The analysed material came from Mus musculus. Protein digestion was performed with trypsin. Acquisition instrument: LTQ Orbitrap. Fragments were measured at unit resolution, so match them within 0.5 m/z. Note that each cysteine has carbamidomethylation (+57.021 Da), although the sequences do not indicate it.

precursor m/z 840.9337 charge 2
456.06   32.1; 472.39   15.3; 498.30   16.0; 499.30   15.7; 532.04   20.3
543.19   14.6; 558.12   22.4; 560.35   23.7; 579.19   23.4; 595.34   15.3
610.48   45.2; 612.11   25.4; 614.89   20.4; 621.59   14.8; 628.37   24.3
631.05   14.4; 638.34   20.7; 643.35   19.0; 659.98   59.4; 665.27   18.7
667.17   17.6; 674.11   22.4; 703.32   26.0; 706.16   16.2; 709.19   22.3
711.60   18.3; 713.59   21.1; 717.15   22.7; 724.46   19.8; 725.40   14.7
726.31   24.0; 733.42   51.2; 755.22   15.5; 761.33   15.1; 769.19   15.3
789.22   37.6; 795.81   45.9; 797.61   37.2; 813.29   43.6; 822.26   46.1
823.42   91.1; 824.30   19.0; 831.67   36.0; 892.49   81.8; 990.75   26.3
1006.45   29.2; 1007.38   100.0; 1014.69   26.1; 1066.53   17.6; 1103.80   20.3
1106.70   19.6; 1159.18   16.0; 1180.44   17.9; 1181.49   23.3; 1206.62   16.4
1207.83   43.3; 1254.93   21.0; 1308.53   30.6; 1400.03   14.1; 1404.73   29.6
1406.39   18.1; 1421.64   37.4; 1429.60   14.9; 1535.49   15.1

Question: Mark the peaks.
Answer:
579.19  y5
892.49  y8 +PDT
1007.38  y9 +D
1106.70  y10 +V
1207.83  y11 +T
1308.53  y12 +T
1421.64  y13 +L
711.60  y13²⁺
674.11  b6
789.22  b7 +D
456.06  b4-H2O
761.33  a7 or y14²⁺
831.67  precursor-H2O²⁺

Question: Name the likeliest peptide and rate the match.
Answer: CVLTTVDPDTGIIDR[Label:13C(6)] [99%]

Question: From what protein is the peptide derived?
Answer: Mitochondrial amidoxime reducing component 2 (Mtarc2, Q922Q1), residues 274 to 288.

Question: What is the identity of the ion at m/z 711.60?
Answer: The identity of the m/z 711.60 peak is y13²⁺: the last 13 residues (LTTVDPDTGIIDR), charge 2+.